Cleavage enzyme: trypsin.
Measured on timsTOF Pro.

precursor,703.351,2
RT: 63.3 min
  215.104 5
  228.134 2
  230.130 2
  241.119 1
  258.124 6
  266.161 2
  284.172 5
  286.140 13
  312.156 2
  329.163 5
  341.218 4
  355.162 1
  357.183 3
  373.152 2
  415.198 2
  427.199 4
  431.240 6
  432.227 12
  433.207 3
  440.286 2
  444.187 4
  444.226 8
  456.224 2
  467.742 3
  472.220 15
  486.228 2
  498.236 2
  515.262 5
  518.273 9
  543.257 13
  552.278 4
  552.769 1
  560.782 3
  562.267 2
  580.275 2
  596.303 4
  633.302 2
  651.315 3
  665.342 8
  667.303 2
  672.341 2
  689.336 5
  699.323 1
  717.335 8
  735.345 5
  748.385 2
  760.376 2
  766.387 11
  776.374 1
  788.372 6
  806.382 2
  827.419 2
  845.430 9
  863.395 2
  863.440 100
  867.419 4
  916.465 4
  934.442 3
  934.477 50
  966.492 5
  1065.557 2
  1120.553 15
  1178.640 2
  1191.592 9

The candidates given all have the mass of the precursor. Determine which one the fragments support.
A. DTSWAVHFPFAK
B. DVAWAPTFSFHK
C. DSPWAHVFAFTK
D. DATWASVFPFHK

DVAWAPTFSFHK, choice B. Matched b and y ion counts: 0 for A, 17 for B, 0 for C and 2 for D.

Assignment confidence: 0.99
Matched peaks:
* 215.104 = b2+
* 230.130 = internal AW-CO
* 258.124 = internal AW
* 266.161 = y2-H2O+
* 284.172 = y2+
* 286.140 = b3+
* 329.163 = internal AWA
* 431.240 = y3+
* 432.227 = y7++
* 433.207 = internal PTFS
* 444.226 = a4+
* 456.224 = internal WAPT
* 467.742 = y8++
* 472.220 = b4+
* 515.262 = a5+
* 518.273 = y4+
* 543.257 = b5+
* 560.782 = y9++
* 580.275 = internal PTFSF
* 596.303 = y10++
* 665.342 = y5+
* 717.335 = internal PTFSFH
* 748.385 = y6-H2O+
* 766.387 = y6+
* 845.430 = y7-H2O+
* 863.440 = y7+
* 916.465 = y8-H2O+
* 934.477 = y8+
* 1120.553 = y9+
* 1191.592 = y10+
Apparently also in the isolation window: VQLVVTVVDYDR (2+, m/z 703.39): b2+ 228.134, b3+ 341.218, b4+ 440.286, y5+ 667.303, y7+ 867.419, y8+ 966.492, y9+ 1065.557, y10+ 1178.640